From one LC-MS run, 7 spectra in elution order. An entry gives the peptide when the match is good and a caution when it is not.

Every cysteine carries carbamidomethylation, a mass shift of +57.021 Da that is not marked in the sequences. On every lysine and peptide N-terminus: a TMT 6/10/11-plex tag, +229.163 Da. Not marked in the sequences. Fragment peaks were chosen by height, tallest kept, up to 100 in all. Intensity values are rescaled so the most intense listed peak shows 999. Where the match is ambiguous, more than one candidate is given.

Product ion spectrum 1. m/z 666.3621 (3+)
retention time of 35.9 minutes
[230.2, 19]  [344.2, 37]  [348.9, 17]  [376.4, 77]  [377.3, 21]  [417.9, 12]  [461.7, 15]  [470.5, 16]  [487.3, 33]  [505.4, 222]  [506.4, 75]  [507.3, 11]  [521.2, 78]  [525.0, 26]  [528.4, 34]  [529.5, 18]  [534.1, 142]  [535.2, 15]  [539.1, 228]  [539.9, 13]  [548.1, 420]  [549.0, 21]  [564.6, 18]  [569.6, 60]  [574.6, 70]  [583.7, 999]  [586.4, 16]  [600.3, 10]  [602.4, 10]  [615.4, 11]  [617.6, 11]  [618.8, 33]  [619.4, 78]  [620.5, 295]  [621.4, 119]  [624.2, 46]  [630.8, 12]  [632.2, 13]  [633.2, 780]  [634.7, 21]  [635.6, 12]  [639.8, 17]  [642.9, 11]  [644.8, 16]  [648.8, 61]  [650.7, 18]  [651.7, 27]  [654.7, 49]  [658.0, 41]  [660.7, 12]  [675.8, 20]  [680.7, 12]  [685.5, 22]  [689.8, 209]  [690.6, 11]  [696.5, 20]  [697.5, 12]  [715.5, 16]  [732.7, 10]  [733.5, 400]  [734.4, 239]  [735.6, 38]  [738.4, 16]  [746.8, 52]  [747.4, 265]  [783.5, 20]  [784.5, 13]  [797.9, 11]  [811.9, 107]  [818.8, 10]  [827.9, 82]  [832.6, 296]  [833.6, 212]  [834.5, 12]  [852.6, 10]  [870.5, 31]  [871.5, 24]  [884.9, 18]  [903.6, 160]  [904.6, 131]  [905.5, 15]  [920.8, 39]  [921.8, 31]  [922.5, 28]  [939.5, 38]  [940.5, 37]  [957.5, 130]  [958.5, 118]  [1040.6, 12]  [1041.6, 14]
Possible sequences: {"NPSPASSSHAVLDEK": "99%"}
Peak assignments: b1 344.2, y1 376.4, y1 iso1 377.3, y2-H2O 487.3, y2 505.4, y2 iso1 506.4, b3 528.4, b9-H2O++ 539.1, b9++ 548.1, b10++ 583.7, y3 620.5, y3 iso1 621.4, b11++ 633.2, y10++ 651.7, b12++ 689.8, y4 733.5, y4 iso1 734.4, b14++ 811.9, y14++ 827.9, y5 832.6, b7 870.5, y6 903.6, b8-H2O 939.5, b8 957.5

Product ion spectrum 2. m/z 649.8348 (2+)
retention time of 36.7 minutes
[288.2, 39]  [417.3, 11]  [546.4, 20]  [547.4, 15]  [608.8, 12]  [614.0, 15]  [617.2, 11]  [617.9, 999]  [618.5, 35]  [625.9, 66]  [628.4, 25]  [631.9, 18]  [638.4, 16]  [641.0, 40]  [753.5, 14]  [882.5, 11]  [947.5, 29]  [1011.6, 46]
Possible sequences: {"GYGVM(ox)EEIR": "90%"}
Peak assignments: y2 288.2, parent-H2O++ 641.0, b5 753.5, b6 882.5, b7 1011.6

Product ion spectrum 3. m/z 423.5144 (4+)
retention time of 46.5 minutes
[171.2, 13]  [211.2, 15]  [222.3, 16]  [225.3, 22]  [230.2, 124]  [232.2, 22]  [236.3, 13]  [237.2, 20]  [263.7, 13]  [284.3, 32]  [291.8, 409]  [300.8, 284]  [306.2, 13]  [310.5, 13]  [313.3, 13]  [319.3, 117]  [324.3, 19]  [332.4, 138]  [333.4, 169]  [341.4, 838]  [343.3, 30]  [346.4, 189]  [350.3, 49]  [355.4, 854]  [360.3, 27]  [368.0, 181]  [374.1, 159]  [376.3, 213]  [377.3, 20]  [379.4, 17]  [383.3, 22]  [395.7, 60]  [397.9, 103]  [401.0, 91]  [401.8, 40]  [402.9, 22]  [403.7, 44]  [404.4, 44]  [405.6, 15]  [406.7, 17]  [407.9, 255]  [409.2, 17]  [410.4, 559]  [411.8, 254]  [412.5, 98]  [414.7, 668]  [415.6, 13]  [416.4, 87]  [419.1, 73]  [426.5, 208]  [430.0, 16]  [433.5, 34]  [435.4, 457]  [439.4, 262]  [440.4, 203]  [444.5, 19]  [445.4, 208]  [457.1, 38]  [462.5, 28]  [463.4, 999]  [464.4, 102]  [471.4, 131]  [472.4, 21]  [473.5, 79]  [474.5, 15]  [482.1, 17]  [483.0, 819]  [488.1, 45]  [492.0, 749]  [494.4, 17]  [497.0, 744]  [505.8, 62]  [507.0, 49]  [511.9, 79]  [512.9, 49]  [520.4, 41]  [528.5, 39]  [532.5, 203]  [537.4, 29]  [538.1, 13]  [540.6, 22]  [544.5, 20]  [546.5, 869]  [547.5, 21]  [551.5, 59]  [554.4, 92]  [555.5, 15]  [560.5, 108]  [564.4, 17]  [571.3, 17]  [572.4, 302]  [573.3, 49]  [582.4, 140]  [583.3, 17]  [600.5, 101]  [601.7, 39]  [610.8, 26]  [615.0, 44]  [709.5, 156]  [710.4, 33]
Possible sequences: {"LQTHIGLVHSK": "99%"}
Peak assignments: y3++ 300.8, b1 343.3, b4++ 355.4, y8+++ 374.1, y1 376.3, y1 iso1 377.3, y9+++ 407.9, b9+++ 410.4, b5++ 411.8, y6++ 435.4, y2-H2O 445.4, y2 463.4, y2 iso1 464.4, b2 471.4, b2 iso1 472.4, y7++ 492.0, b7++ 497.0, a3 544.5, b8++ 546.5, b3-H2O 554.4, b3-H2O iso1 555.5, y8++ 560.5, b3 572.4, b3 iso1 573.3, y3-H2O 582.4, y3-H2O iso1 583.3, y3 600.5, y3 iso1 601.7, b4 709.5, b4 iso1 710.4

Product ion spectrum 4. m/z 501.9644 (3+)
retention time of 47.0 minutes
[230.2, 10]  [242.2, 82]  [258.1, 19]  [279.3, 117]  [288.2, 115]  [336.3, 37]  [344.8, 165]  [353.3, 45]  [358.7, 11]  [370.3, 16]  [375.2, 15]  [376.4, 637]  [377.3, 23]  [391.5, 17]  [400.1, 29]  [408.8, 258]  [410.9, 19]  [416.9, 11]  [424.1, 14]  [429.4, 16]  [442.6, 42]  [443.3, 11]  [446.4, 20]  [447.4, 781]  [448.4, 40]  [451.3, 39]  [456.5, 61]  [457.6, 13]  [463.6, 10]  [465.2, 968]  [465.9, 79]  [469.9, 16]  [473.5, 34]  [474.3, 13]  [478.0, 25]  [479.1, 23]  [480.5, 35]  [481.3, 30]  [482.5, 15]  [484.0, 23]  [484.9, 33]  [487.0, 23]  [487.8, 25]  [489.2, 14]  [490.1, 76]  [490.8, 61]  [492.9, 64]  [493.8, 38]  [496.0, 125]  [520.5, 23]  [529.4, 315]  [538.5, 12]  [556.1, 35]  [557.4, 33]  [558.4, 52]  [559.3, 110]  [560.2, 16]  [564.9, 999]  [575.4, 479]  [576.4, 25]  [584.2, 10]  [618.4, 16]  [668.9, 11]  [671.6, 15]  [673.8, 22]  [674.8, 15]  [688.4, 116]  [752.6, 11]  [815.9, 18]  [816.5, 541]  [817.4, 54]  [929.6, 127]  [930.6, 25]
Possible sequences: {"ETVEQLQAK": "50%", "EVTEQLQAK": "45%"}
Peak assignments for the leading candidate: y3++ 288.2, y4++ or b4++ 344.8, y1 376.4, y1 iso1 377.3, y5++ or b5++ 408.8, y2 447.4, y2 iso1 448.4, b6++ 465.2, y6++ 473.5, parent-H2O+++ 496.0, b7++ 529.4, y3-H2O 557.4, y3-NH3 558.4, b3 559.3, b3 iso1 560.2, b8++ 564.9, y3 575.4, y3 iso1 576.4, b4 or y4 688.4, y5 or b5 816.5, b6 929.6, b6 iso1 930.6

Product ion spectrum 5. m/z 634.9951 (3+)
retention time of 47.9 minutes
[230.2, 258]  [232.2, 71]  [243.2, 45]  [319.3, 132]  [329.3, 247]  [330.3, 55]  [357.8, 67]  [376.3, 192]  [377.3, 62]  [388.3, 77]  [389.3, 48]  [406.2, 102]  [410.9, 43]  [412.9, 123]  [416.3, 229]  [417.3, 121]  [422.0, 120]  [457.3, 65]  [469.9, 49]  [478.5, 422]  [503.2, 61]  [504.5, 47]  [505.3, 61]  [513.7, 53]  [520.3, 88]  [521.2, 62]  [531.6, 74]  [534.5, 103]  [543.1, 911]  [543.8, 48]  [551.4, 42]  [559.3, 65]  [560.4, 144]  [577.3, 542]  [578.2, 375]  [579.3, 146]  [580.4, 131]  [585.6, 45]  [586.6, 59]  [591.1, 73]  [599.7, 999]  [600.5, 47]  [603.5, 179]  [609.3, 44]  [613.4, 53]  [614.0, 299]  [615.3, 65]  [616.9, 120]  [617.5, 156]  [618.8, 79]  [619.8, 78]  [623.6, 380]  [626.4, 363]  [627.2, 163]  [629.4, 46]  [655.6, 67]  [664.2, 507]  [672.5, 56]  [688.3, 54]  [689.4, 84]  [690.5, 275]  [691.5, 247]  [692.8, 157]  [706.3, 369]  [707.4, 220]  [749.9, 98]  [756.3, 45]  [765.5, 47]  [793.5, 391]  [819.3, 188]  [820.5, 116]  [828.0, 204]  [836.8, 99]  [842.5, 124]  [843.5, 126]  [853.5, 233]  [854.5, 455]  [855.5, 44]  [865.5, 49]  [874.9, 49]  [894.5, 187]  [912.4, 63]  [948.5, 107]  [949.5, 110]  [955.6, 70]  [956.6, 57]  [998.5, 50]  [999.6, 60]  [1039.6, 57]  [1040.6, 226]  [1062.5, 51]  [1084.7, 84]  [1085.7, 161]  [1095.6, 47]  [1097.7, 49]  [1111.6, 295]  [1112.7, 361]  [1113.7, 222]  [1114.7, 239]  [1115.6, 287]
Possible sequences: {"VPSNSQLEIEGNSSGR": "90%"}
Peak assignments: y2 232.2, y3 319.3, b1 329.3, y4-H2O 388.3, y4 406.2, b7++ 478.5, y5-NH3 503.2, y5 520.3, b8++ 543.1, y6-H2O 559.3, y6 577.3, b9++ 599.7, b10++ 664.2, y7-H2O 688.3, y7-NH3 689.4, b11++ 692.8, y7 706.3, y7 iso1 707.4, y8 819.3, y8 iso1 820.5, b14++ 836.8, b6 842.5, y9 948.5, b7 955.6, b8 1084.7

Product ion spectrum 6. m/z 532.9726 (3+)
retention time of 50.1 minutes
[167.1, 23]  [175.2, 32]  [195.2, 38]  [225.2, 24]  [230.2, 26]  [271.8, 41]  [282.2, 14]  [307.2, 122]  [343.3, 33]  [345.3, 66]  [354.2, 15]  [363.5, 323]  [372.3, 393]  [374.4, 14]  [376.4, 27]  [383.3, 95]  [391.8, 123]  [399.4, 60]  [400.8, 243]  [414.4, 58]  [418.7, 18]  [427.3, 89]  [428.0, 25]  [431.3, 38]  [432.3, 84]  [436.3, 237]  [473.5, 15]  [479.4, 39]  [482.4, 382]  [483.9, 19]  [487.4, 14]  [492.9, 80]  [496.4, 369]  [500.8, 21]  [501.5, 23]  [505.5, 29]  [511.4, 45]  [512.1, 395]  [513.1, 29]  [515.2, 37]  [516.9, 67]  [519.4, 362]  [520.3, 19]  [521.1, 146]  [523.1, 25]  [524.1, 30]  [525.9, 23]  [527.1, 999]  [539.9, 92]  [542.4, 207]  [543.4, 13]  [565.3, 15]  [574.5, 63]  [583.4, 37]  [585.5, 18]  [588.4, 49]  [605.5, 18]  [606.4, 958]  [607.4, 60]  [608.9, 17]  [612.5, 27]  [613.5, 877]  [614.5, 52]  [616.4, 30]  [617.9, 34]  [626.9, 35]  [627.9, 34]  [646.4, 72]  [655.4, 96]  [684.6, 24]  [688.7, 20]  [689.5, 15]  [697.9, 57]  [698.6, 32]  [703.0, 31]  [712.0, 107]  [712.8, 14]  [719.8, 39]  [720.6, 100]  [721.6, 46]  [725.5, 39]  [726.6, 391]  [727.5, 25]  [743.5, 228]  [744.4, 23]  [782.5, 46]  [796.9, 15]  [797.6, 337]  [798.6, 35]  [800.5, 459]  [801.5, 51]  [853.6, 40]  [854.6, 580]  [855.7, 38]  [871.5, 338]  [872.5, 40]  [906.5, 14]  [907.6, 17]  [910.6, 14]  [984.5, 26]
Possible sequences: {"LAQALAGHSSSGLR": "99%"}
Peak assignments: y1 175.2, b4++ 307.2, b1 343.3, y3 345.3, y7++ 372.3, y8-H2O++ 391.8, y8++ 400.8, y9-H2O++ 427.3, y4 432.3, y9++ 436.3, y10++ 492.9, b8++ 496.4, y5 519.4, y5 iso1 520.3, parent-H2O+++ 527.1, b9++ 539.9, b3 542.4, b3 iso1 543.4, y6-H2O 588.4, y6 606.4, y6 iso1 607.4, b4 613.5, b4 iso1 614.5, b12++ 655.4, b13++ 712.0, b5 726.6, b5 iso1 727.5, y7 743.5, y7 iso1 744.4, b6 797.6, b6 iso1 798.6, y8 800.5, y8 iso1 801.5, b7 854.6, b7 iso1 855.7, y9 871.5, y9 iso1 872.5, y10 984.5

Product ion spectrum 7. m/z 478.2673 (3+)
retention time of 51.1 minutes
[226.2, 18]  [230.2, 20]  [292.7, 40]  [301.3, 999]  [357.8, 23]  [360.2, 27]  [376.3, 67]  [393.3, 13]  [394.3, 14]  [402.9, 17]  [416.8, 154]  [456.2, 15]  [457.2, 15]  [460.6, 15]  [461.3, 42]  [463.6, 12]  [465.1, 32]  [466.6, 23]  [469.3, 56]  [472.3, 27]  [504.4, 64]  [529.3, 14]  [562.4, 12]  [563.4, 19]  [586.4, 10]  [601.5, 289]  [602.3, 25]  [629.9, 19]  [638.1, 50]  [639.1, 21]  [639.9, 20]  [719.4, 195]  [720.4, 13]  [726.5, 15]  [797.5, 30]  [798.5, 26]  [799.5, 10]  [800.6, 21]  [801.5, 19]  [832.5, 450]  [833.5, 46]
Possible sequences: {"MENDLPQK": "99%"}
Peak assignments: y3++ 301.3, y4++ 357.8, b4++ 360.2, y1 376.3, b5++ 416.8, y2 504.4, y3 601.5, y3 iso1 602.3, b4 719.4, b4 iso1 720.4, b5 832.5, b5 iso1 833.5

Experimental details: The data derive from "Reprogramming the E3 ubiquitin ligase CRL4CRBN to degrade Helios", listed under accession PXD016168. The material is from Homo sapiens. Sample details: run type: fraction series; strain: Jurkat; material: cells; health: T-cell acute lymphoblastic leukemia cell line; time: 4 hours; tmt channels: vehicle (DMSO) x3, ALV1 1 µM, ALV2 1 µM; fraction: 17. Enzyme: trypsin. Precursors were fragmented using CID; instrument: Orbitrap Fusion Lumos. Fragment masses are of low resolution, good to about 0.5 m/z.